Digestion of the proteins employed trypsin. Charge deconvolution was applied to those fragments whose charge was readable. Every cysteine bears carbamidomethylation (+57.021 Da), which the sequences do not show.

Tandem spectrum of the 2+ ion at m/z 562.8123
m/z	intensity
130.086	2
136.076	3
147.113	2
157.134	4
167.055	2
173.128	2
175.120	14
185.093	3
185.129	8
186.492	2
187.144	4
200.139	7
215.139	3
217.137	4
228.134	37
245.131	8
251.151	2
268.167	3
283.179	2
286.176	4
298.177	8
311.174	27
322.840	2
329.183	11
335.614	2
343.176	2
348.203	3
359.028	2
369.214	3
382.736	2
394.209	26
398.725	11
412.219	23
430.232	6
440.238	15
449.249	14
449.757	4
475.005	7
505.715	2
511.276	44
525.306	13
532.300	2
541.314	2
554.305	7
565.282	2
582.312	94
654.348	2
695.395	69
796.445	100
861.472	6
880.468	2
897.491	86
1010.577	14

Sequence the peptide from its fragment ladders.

At charge 2+, a precursor m/z of 562.8123 gives a neutral mass of 1123.610 Da.

y series, read from the C-terminus, starting from water plus a proton (19.018):
y1 175.120: +156.102 = R
y3 440.238: +265.118 = possibly H + Q (order not shown)
y4 511.276: +71.038 = A
y5 582.312: +71.036 = A
y6 695.395: +113.083 = L/I
y7 796.445: +101.050 = T
y8 897.491: +101.046 = T
y9 1010.577: +113.086 = L/I
How far from the last y ion to MH+? 114.04 = a mass that would fit N, or G + G

b-ion ladder, read starting at the N-terminus, from a single proton (1.007):
b2 228.134: +227.127 = possibly A + R, or L/I + N, or Q + V (order not shown)
b3 329.183: +101.049 = T
b4 430.232: +101.049 = T

These steps get as far as <114.04>LTTLAA<265.118>R, leaving the gaps open. Leu and Ile weigh the same, so both are written L.

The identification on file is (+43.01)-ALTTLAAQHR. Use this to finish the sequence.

114.04 = (+43.01)-A (calculated 114.043)
265.118 = QH (calculated 265.117)
The whole peptide comes to 1123.610 Da, against 1123.610 measured.

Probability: 0.85
Explained peaks:
157.134: int LA-CO
175.120: y1
185.129: int LA
187.144: int LT-CO
200.139: a2
215.139: int LT
228.134: b2
268.167: int TLA-H2O
286.176: int TLA
311.174: b3-H2O
329.183: b3
348.203: y6^2+
398.725: y7^2+
412.219: b4-H2O
430.232: b4
440.238: y3
449.249: y8^2+
511.276: y4
525.306: b5-H2O
554.305: p-NH3^2+
565.282: y5-NH3
582.312: y5
695.395: y6
796.445: y7
880.468: y8-NH3
897.491: y8
1010.577: y9